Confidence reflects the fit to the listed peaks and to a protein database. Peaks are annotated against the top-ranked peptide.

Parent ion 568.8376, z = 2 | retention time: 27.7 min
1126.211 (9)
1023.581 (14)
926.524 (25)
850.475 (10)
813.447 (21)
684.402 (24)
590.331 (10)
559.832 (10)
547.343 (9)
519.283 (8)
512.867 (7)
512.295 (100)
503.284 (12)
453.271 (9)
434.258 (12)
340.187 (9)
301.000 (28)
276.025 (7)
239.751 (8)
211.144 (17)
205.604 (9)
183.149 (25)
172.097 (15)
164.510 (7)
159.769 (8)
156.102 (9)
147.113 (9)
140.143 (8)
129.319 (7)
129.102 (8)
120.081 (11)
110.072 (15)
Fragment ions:
m/z 147.113: y1 +K
m/z 434.258: y3 +K(+72.02)S
m/z 547.343: y4 +I
m/z 684.402: y5 +H
m/z 813.447: y6 +E
m/z 926.524: y7 +L
m/z 1023.581: y8 +P
m/z 512.295: y8^2+
m/z 211.144: b2 +LP
m/z 453.271: b4 +LE
m/z 590.331: b5 +H
m/z 129.102: y1-H2O
m/z 503.284: y8-H2O^2+
m/z 183.149: a2
m/z 559.832: precursor-H2O^2+
m/z 340.187: int. PLE
m/z 110.072: immonium H
Hits: {"LPLEHIK(+72.02)SK": "good, 90%"}
PTMs: lactylation on K7 | Calculated monoisotopic mass: 1135.6601 Da | Explained intensity: 69% | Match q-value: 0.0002 | Precursor neutral mass: 1135.661 Da | Residues whose order the peaks leave open: K7-S8

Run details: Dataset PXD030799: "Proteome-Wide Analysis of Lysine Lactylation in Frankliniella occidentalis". Taxon: Frankliniella sp. BIOUG14947-G11. Conditions of this sample: material: whole insect; extract: anti-lactyllysine immunoaffinity enrichment. Proteolysis was carried out with trypsin. Precursors were fragmented using HCD; instrument: Q Exactive HF.